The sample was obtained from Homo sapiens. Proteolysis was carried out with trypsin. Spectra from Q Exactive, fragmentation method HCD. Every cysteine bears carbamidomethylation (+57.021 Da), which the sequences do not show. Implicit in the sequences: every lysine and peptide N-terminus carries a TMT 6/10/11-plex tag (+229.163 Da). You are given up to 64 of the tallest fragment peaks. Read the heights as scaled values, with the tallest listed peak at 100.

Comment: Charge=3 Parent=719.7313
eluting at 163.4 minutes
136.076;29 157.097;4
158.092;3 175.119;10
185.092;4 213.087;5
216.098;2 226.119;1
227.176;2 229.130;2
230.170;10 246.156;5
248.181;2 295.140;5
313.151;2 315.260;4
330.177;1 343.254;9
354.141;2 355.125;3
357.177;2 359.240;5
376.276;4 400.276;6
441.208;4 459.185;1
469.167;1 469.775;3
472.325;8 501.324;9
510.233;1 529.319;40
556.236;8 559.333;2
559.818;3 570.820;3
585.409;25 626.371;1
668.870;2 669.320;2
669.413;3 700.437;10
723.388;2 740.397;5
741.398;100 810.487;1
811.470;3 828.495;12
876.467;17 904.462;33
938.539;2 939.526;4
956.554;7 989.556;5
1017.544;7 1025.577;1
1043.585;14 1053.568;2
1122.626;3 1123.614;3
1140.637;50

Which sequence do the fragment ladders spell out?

In neutral form, the 3+ precursor at m/z 719.7313 has a mass of 2156.172 Da.

Starting from water plus a proton (19.018), the y series reads from the C-terminus:
y1 175.119: +156.101 = R
y2 246.156: +71.037 = A
y3 359.240: +113.084 = L/I
y4 472.325: +113.085 = L/I
y5 585.409: +113.084 = L/I
y6 700.437: +115.028 = D
y7 828.495: +128.058 = Q
y8 956.554: +128.059 = Q
y9 1043.585: +87.031 = S
y10 1140.637: +97.052 = P
From the last y ion up to MH+: 1016.54 = residues left unassigned

With a proton (1.007) as the starting point, the b ladder from the N-terminus reads:
b1 343.254: +342.247 = L/I with the terminal +229.16
b2 400.276: +57.022 = G
b3 529.319: +129.043 = E
b4 626.371: +97.052 = P
b5 741.398: +115.027 = D
b6 904.462: +163.064 = Y
b7 1017.544: +113.082 = L/I

The peptide in the match is LGEPDYIPSQQDILLAR, at 2156.168 Da by calculation. The mass differences alone cannot distinguish L from I.

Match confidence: high
Marked peaks: 136.076 (imm Y) | 157.097 (internal-PS-CO) | 158.092 (y1-NH3) | 175.119 (y1) | 185.092 (internal-PS) | 213.087 (internal-PD) | 216.098 (internal-SQ) | 227.176 (internal-IL) | 229.130 (y2-NH3) | 230.170 (whole tag) | 246.156 (y2) | 295.140 (internal-PSQ-H2O) | 313.151 (internal-PSQ) | 315.260 (a1) | 343.254 (b1) | 357.177 (internal-QDI) | 359.240 (y3) | 400.276 (b2) | 441.208 (internal-PSQQ) | 459.185 (internal-SQQD) | 469.775 (y8-H2O^2) | 472.325 (y4) | 501.324 (a3) | 529.319 (b3) | 556.236 (internal-PSQQD) | 570.820 (y10^2) | 585.409 (y5) | 626.371 (b4) | 669.320 (internal-PSQQDI) | 700.437 (y6) | 723.388 (b5-H2O) | 741.398 (b5) | 810.487 (y7-H2O) | 811.470 (y7-NH3) | 828.495 (y7) | 876.467 (a6) | 904.462 (b6) | 938.539 (y8-H2O) | 939.526 (y8-NH3) | 956.554 (y8) | 989.556 (a7) | 1017.544 (b7) | 1025.577 (y9-H2O) | 1043.585 (y9) | 1122.626 (y10-H2O) | 1123.614 (y10-NH3) | 1140.637 (y10)